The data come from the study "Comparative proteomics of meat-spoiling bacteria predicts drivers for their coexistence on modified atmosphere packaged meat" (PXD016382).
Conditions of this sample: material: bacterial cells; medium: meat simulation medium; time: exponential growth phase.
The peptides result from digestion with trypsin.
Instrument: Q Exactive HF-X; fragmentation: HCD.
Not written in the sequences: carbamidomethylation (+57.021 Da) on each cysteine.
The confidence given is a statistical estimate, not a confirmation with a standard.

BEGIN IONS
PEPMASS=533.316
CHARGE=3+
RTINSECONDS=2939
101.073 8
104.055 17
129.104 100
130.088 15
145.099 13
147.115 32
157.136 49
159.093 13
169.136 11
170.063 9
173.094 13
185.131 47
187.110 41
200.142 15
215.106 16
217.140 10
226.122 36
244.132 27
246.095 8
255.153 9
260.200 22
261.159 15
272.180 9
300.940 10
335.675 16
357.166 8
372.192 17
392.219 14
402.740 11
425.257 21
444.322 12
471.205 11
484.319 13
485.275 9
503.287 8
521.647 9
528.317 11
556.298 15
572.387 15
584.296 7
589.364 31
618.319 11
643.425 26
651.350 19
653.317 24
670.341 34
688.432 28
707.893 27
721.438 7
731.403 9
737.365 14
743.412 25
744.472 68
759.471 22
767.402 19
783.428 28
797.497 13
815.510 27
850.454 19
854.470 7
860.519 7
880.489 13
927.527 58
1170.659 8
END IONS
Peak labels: 147.12 is y1, 260.20 is y2, 444.32 is y4, 572.39 is y5, 643.43 is y6, 744.47 is y7, 815.51 is y8, 200.14 is b2, 425.26 is b4, 556.30 is b5, 670.34 is b6, 335.68 is b6++, 783.43 is b7, 392.22 is b7++, 854.47 is b8, 129.10 is y1-H2O, 130.09 is y1-NH3, 797.50 is y8-H2O, 653.32 is b6-NH3, 226.12 is internal-ATA-H2O, 244.13 is internal-ATA, 357.17 is internal-PQM, 372.19 is internal-ATAQ, 471.21 is internal-PQMN, 584.30 is internal-PQMNL, 101.07 is Imm-Q, 104.06 is Imm-M
Top candidate: KAPQMNLATAQAILK - 99%
PTMs: none
Formula: C70H124N20O20S
Theoretical neutral mass: 1596.9021 Da
Intensity explained: 49%
From protein: 3-hydroxy-3-methylglutaryl coenzyme A reductase (CKN69_05810, A0A7Z8G4N7)
Another precursor seems to contribute: IALMDKPVIDEINK [z=3] - 185.13 is b2, 261.16 is y2, 503.29 is y4, 618.32 is y5, 731.40 is y6, 927.53 is y8, 1170.66 is y10